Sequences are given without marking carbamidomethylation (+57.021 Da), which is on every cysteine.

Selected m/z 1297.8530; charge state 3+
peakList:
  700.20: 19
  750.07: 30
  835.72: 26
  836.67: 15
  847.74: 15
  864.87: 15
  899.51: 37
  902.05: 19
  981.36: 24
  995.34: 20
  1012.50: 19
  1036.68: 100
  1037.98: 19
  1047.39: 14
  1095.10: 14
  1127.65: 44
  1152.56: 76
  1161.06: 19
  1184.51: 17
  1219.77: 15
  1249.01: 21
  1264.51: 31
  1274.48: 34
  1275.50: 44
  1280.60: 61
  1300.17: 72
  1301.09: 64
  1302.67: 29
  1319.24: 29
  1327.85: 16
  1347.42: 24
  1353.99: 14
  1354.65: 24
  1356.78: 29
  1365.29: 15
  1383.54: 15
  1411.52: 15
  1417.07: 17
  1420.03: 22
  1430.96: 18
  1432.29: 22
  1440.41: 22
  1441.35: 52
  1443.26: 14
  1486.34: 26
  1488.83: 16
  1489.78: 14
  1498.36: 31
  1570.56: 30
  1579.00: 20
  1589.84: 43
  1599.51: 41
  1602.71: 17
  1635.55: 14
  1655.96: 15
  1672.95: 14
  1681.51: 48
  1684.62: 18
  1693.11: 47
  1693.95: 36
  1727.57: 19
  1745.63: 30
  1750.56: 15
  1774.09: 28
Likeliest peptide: unknown
Precursor neutral mass: 3890.537 Da

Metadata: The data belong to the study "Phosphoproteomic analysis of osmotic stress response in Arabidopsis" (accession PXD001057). The material is from Arabidopsis thaliana. Experimental condition: strain: Columbia-0; genotype: wild type; time: 10 d growth, 5 min treatment; medium: modified Murashige and Skoog liquid medium with 1% sucrose; extract: soluble fraction, phosphopeptides enriched by TiO2; fraction: SCX fraction 7. Spectrometer: LTQ Orbitrap. Fragment m/z values are accurate only to about 0.5.